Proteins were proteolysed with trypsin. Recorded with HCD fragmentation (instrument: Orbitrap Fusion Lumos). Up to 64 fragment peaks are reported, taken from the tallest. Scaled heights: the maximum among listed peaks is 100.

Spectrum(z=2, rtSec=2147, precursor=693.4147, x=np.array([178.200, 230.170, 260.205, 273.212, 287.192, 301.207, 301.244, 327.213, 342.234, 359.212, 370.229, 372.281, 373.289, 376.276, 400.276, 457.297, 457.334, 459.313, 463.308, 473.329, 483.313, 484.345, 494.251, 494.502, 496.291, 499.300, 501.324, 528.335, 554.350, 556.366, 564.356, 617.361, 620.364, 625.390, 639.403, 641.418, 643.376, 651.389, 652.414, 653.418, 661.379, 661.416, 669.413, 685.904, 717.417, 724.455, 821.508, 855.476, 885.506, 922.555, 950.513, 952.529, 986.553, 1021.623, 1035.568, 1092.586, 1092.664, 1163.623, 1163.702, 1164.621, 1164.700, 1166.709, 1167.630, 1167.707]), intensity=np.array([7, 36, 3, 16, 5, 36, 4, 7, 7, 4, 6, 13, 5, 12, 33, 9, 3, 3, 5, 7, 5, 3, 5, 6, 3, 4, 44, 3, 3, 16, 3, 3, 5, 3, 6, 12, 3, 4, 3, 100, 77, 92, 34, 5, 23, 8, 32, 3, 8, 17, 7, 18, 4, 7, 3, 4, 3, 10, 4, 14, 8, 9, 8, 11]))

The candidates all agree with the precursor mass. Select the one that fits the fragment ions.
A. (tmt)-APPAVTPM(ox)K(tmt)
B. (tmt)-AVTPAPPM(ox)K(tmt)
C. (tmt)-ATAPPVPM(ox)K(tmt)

Best fit: B
The b and y ions that match come to 3 for A, 10 for B and 3 for C.

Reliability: very strong, 99%
Assigned peaks: 230.170 is cleaved tag; 273.212 is a1; 301.207 is b1; 327.213 is y4-CH4SO++; 359.212 is y4++; 372.281 is a2; 376.276 is y1; 400.276 is b2; 459.313 is y2-CH4SO; 473.329 is a3; 483.313 is b3-H2O; 501.324 is b3; 556.366 is y3-CH4SO; 620.364 is y3; 641.418 is a5; 653.418 is y4-CH4SO; 661.416 is prec-CH4SO++; 669.413 is b5; 717.417 is y4; 724.455 is y5-CH4SO; 821.508 is y6-CH4SO; 885.506 is y6; 922.555 is y7-CH4SO; 986.553 is y7; 1021.623 is y8-CH4SO
Likely also present: (tmt)-GM(ox)PGFSTSK(tmt), 2+, precursor 693.38. Ions: 463.308 is y2; 564.356 is y3; 651.389 is y4; 855.476 is y6; 952.529 is y7